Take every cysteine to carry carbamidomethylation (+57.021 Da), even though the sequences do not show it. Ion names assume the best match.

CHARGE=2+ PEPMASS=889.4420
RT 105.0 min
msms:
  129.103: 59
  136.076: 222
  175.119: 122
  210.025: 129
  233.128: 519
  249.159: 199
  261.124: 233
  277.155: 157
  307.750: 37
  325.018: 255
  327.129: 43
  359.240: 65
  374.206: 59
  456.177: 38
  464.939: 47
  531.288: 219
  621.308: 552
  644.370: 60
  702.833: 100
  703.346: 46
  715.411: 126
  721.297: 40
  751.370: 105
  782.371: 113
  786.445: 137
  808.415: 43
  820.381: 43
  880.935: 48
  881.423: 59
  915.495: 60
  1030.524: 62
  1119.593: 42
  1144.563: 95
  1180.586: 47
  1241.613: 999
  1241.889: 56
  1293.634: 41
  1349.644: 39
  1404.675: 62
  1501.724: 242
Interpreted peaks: {"136.08": "imm(Y)", "175.12": "y1", "233.13": "int. PY-28", "249.16": "a2", "261.12": "int. PY", "277.16": "b2", "327.13": "int. PND", "359.24": "y3", "374.21": "b3", "531.29": "y5", "621.31": "y12^2", "644.37": "y6", "702.83": "y13^2", "715.41": "y7", "751.37": "y14^2", "786.45": "y8", "880.94": "precursor-17^2", "915.50": "y9", "1030.52": "y10", "1144.56": "y11", "1241.61": "y12", "1404.68": "y13", "1501.72": "y14"}
Rank 1: YLPYPNDEAAIGDAIR (0.99)
Molecular formula: C80H120N20O26 | Calculated mass: 1776.8683 Da | Precursor mass error: +0.7 ppm | Bond coverage: 12 of 15 | Taxon: Pseudomonas aeruginosa | Order taken from the database: Y1-L2, G12-D13, A14-I15

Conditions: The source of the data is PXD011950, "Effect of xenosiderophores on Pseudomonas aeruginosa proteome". The biological source of the sample is Pseudomonas aeruginosa PAO1. Cells lysed by sonication; protein precipitated with ammonium acetate in methanol, reduced, alkylated and digested with trypsin; nanoLC-MS/MS on an EASY-nLC 1000 with a Q Exactive Plus, label-free shotgun proteomics. The sample: strain: PAO1; material: cell lysate; medium: iron-starvation medium. Protease used: trypsin.